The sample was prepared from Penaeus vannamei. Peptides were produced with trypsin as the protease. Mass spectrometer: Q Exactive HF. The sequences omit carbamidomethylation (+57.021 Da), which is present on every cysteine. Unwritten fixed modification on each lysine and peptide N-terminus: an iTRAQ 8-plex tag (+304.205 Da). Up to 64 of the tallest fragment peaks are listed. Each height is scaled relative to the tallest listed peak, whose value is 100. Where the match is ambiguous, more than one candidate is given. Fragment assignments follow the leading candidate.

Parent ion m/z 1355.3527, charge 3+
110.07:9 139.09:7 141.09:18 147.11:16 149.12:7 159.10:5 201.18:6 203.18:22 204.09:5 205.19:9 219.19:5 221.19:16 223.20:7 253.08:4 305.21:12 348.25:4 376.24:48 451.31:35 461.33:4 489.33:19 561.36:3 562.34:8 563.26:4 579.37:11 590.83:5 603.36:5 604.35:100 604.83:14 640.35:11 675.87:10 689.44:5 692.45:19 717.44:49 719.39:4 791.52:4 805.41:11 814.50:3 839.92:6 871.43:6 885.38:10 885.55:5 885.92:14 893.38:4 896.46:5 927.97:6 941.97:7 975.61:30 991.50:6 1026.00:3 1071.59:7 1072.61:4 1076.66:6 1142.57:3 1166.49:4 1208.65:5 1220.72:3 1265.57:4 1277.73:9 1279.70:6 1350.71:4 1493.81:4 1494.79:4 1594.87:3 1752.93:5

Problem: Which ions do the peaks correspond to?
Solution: 451.31 (y(1) +K); 579.37 (y(2) +Q); 692.45 (y(3) +L); 791.52 (y(4) +V); 975.61 (y(6) +PS); 1076.66 (y(7) +T); 1220.72 (y(9) +GS); 1277.73 (y(10) +G); 1493.81 (y(12) +SE); 1594.87 (y(13) +T); 1752.93 (y(15) +GT); 376.24 (b(1) +A); 489.33 (b(2) +I); 604.35 (b(3) +D); 717.44 (b(4) +I); 814.50 (b(5) +P); 885.55 (b(6) +A); 1071.59 (b(8) +Q[+0.9840]G); 1208.65 (b(9) +H); 604.83 (b(9)++); 1279.70 (b(10) +A); 640.35 (b(10)++); 1350.71 (b(11) +A); 675.87 (b(11)++); 719.39 (b(12)++ +S); 1494.79 (b(13) +G); 805.41 (b(14)++ +D); 941.97 (b(16)++ +CI); 991.50 (b(17)++ +V); 561.36 (y(2)-H2O); 562.34 (y(2)-NH3); 1026.00 (b(18)-H2O++); 348.25 (a(1)); 461.33 (a(2)); 563.26 (internal PAQ[+0.9840]GHA); 110.07 (imm H)

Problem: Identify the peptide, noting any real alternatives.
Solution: AIDIPAQ[+0.9840]GHAASGDCIVSGWGTTSEGGSTPSVLQK
P(correct): 0.95
Other possibilities: nothing close

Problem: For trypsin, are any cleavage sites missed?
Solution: Missed sites: 0.

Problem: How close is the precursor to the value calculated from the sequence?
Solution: theoretical_mz=1355.3545; error=-1.4 ppm.

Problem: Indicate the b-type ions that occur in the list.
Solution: b1, b2, b3, b4, b5, b6, b8, b9, b10, b11, b12, b13, b14, b16 and b17.